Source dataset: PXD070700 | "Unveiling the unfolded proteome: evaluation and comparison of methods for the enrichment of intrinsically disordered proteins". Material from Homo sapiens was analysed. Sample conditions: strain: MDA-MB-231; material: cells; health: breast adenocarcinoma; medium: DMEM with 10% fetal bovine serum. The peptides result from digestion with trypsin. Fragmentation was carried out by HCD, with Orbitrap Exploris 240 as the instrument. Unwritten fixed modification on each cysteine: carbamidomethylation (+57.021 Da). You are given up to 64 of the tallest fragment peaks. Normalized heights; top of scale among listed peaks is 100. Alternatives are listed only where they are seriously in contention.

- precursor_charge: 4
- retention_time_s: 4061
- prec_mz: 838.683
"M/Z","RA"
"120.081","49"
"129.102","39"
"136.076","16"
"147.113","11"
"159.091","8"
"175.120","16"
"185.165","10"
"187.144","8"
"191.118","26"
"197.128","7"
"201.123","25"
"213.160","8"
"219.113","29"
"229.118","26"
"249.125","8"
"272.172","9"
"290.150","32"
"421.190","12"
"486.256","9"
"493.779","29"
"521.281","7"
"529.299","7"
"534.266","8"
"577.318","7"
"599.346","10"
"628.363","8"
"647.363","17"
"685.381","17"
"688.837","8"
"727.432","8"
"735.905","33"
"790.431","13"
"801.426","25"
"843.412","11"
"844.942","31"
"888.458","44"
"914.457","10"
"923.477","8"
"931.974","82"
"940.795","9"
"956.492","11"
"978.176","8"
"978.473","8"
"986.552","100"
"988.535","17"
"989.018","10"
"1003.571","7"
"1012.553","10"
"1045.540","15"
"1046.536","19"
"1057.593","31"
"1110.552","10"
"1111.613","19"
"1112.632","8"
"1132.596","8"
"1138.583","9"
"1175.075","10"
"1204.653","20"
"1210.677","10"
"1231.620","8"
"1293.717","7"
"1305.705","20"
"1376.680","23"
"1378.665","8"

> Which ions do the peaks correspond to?
175.12 y1+ +R; 628.36 y12++; 685.38 y13++ +N; 735.91 y14++ +T; 801.43 y15++ +M; 844.94 y16++ +S; 888.46 y17++ +S; 931.97 y18++ +S; 1110.55 y21++ +EDI; 1175.08 y22++ +E; 1231.62 y23++ +L; 219.11 b2+ +AF; 290.15 b3+ +A; 421.19 b4+ +M; 647.36 b6+ +II; 1003.57 b9+ +DKL; 1132.60 b10+ +E; 1376.68 b12+ +ED; 688.84 b12++; 986.55 b9-NH3+; 493.78 b9-NH3++; 191.12 a2+; 197.13 PV internal; 201.12 IS internal; 120.08 immonium F

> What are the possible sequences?
AFAMIIDKLEEDISSSMTNSTAASRPPVTLR
Confidence: 99%
Other contenders: none found
Further peaks fit a co-eluting peptide: VETGVLKPGMVVTFAPVNVTTEVK (3+, m/z 839.14): 147.11 y1+; 229.12 b2+; 486.26 b5+; 577.32 y5+; 727.43 b7+; 790.43 y7+; 1012.55 b10+; 1057.59 y10+; 1111.61 b11+; 1204.65 y11+; 1305.71 y12+